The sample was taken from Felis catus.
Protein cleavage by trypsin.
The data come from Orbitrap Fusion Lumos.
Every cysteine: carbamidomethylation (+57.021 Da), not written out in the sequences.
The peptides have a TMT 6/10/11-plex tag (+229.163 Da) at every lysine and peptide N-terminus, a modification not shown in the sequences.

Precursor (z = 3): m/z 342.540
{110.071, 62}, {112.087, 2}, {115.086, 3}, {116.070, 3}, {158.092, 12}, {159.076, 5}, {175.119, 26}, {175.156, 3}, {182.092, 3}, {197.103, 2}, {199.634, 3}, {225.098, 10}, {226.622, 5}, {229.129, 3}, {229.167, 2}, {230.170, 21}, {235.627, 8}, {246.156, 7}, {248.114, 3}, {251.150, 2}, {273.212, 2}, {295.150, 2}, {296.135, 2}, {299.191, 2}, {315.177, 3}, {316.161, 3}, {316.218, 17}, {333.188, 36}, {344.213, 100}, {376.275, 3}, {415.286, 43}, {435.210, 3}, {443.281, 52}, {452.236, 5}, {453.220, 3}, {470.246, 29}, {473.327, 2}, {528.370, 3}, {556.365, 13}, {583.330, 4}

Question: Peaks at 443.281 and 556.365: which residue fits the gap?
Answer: Subtraction gives 113.084, which matches the residue mass of leucine or isoleucine (L/I) (113.084).

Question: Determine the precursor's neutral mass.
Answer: It comes to 1024.598 Da, via (m/z − 1.00728) × 3.

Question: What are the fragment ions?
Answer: 110.071 = imm H; 112.087 = imm R-NH3; 158.092 = y1-NH3; 159.076 = internal SA; 175.119 = y1; 197.103 = internal HS-CO; 225.098 = internal HS; 226.622 = y4-H2O^2; 229.129 = y2-NH3; 230.170 = whole tag; 235.627 = y4^2; 246.156 = y2; 251.150 = internal LH; 296.135 = internal HSA; 315.177 = y3-H2O; 316.161 = y3-NH3; 316.218 = a1; 333.188 = y3; 344.213 = b1; 415.286 = a2; 443.281 = b2; 452.236 = y4-H2O; 453.220 = y4-NH3; 470.246 = y4; 528.370 = a3; 556.365 = b3; 583.330 = y5

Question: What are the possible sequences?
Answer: NVLHSAR
Match confidence: confident, 99%

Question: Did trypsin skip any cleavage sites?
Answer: No.

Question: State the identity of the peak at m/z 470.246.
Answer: Ion y4 is the peak at m/z 470.246: the last 4 residues (HSAR), charge 1+.

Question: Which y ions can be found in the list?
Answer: y1, y2, y3, y4 and y5.

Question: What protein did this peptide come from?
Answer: Fumarate hydratase, mitochondrial (FH, A0ABI7WHS5), residues 437 to 443.